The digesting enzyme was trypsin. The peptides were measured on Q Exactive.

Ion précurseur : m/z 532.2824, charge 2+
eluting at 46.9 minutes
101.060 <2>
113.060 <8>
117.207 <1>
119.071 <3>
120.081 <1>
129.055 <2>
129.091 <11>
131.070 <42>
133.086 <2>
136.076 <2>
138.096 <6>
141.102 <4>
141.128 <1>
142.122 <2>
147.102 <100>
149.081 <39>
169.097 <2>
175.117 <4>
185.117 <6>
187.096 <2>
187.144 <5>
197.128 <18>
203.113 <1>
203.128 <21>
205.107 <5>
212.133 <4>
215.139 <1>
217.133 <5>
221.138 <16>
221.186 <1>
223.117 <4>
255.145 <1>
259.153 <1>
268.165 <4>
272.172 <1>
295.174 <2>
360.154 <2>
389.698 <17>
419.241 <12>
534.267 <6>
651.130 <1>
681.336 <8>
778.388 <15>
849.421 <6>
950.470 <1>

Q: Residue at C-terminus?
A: Arginine, i.e. R.

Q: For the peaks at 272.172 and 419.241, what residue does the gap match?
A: Between the peaks lies a gap of 147.069, matching phenylalanine (F), for which the residue mass is 147.068.

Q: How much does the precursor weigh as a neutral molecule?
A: 1062.550 Da, calculated as (m/z − 1.00728) × 2.

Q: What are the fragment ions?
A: 120.08 Imm-F, 175.12 y1, 187.14 a2, 197.13 b2-H2O, 215.14 b2, 255.15 y2-NH3, 268.17 b3-H2O, 272.17 y2, 360.15 int. PFD, 389.70 y6++, 419.24 y3, 534.27 y4, 681.34 y5, 778.39 y6, 849.42 y7, 950.47 y8

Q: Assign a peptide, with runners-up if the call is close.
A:
1. LTAPFDFPR (confident)